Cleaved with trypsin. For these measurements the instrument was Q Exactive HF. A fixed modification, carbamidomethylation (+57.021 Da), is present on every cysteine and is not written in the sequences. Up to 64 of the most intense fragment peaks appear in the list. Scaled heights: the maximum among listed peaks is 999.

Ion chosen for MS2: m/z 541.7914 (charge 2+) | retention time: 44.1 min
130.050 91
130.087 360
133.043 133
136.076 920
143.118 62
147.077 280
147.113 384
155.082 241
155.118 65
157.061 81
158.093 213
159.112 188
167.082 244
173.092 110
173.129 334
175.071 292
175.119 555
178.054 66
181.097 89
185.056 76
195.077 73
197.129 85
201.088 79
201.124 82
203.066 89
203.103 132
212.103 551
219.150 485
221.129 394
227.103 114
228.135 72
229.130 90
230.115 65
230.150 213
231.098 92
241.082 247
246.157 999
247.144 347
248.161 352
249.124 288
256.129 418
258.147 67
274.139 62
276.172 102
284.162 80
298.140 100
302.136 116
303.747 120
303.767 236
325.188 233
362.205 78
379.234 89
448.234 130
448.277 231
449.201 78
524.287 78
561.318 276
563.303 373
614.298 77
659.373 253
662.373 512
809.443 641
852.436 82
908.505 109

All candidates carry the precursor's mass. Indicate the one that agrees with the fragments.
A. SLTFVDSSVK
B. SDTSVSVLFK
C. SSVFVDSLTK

Option C.

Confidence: 99%
Annotated peaks:
ion	m/z
y7	809.443
y6	662.373
b3-H2O	256.129
y1	147.113
y5	563.303
y1-NH3	130.087
y2	248.161
b2	175.071
a2	147.077
y4	448.277
y2-H2O	230.150
int. VDS	302.136
y8	908.505
b2-H2O	157.061
int. FVDS	449.201
b3	274.139